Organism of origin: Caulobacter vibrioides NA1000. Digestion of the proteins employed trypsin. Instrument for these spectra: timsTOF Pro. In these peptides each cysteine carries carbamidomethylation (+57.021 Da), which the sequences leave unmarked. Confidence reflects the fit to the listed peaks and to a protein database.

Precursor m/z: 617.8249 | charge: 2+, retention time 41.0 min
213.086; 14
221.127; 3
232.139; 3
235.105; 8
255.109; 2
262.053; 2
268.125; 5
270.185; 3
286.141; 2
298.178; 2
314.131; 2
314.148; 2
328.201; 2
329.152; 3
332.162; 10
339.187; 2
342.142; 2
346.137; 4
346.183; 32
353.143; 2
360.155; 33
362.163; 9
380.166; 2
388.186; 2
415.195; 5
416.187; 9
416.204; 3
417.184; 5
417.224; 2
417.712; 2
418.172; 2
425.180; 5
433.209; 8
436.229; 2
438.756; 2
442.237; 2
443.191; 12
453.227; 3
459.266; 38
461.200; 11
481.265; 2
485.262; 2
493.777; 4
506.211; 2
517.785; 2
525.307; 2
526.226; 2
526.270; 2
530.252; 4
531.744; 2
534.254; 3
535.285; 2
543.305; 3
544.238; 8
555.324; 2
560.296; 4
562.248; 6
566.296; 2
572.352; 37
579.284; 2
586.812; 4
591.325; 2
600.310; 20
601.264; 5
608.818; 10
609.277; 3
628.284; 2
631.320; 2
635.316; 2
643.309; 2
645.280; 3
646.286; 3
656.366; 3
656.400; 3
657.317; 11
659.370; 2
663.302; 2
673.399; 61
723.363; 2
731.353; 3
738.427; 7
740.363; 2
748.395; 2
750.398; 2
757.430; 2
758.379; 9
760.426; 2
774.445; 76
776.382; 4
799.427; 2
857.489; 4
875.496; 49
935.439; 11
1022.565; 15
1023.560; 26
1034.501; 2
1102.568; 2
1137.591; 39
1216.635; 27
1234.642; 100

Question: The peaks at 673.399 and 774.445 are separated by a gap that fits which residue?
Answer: Peak-to-peak difference 101.046; matches threonine (T), residue mass 101.048.

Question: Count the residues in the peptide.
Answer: 11 residues.

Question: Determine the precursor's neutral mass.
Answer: 1233.635 Da, i.e. (m/z − 1.00728) × 2.

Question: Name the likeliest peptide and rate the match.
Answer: PDFTTTLLNGR (prob. 0.99)

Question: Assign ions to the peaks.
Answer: 232.14 [y2]; 346.18 [y3]; 459.27 [y4]; 572.35 [y5]; 673.40 [y6]; 774.45 [y7]; 875.50 [y8]; 1022.57 [y9]; 1137.59 [y10]; 213.09 [b2]; 360.16 [b3]; 461.20 [b4]; 562.25 [b5]; 663.30 [b6]; 776.38 [b7]; 329.15 [y3-NH3]; 442.24 [y4-NH3]; 555.32 [y5-NH3]; 656.37 [y6-NH3]; 328.20 [y6-H2O 2+]; 857.49 [y8-H2O]; 560.30 [y10-H2O 2+]; 342.14 [b3-H2O]; 443.19 [b4-H2O]; 544.24 [b5-H2O]; 645.28 [b6-H2O]; 758.38 [b7-H2O]; 332.16 [a3]; 433.21 [a4]; 534.25 [a5]; 608.82 [p-H2O 2+]; 1234.64 [p]

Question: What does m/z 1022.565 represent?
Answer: Identity of m/z 1022.565: y9 - the last 9 residues (FTTTLLNGR), charge 1+.

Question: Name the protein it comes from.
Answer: TonB-dependent receptor (CCNA_01830, A0A0H3CAE7), residues 122 to 132.

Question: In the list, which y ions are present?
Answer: y2, y3, y4, y5, y6, y7, y8, y9 and y10.

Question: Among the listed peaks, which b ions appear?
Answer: b2, b3, b4, b5, b6 and b7.